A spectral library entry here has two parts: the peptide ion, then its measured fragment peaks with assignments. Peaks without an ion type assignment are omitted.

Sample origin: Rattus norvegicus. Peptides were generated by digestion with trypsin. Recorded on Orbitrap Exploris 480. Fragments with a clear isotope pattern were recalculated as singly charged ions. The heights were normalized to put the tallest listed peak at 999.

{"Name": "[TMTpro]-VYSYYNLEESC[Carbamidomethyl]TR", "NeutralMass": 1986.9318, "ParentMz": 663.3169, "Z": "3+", "msms": [[136.075, 999, "immonium Y"], [158.092, 31, "y1-NH3"], [175.119, 59, "y1"], [278.114, 38, "int YN"], [305.214, 48, "whole tag"], [404.283, 123, "b1"], [567.345, 83, "b2"], [636.367, 153, "b3-H2O"], [654.377, 234, "b3"], [781.313, 220, "y6"], [799.431, 56, "b4-H2O"], [817.440, 188, "b4"], [894.399, 48, "y7"], [980.502, 36, "b5"], [1008.440, 126, "y8"], [1094.543, 29, "b6"]]}
Match confidence: confident